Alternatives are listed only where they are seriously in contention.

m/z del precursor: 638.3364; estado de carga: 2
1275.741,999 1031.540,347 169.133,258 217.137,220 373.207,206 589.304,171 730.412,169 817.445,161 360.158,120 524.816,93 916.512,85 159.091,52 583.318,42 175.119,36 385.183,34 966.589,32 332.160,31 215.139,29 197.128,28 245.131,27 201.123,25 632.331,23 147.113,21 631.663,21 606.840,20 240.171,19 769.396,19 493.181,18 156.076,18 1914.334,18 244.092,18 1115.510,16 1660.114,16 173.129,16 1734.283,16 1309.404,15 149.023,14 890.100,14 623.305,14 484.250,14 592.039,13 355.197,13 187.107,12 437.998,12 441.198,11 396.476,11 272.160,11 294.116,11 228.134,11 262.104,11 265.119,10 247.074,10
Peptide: LMDVSPFLPEK
Conf.: 99%
Close rivals: none found
Elemental formula: C59H94N12O17S | Theoretical neutral mass: 1274.6581 Da | Mass error: +0.1 ppm | Share of listed intensity explained: 39% | Cleavages seen: 6 of 10 | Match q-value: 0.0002 | Observed mass: 1274.658 Da
Assignments: 147.113 (y1); 373.207 (y3); 730.412 (y6); 817.445 (y7); 916.512 (y8); 1031.540 (y9); 245.131 (b2); 360.158 (b3); 355.197 (y3-H2O); 217.137 (a2); 332.160 (a3)

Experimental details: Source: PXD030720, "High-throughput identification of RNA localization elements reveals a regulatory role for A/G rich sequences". The biological source of the sample is Mus musculus. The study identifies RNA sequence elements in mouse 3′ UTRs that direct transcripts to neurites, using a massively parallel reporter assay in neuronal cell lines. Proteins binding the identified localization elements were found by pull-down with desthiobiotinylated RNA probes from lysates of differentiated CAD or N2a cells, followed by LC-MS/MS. Sample conditions: material: RNA pull-down eluate from differentiated neuronal cell lysate; extract: desthiobiotinylated RNA affinity purification. For digestion, trypsin was used. MS instrument: Q Exactive HF. Multiply charged fragments may be listed at their singly charged m/z, since the data were charge-deconvoluted.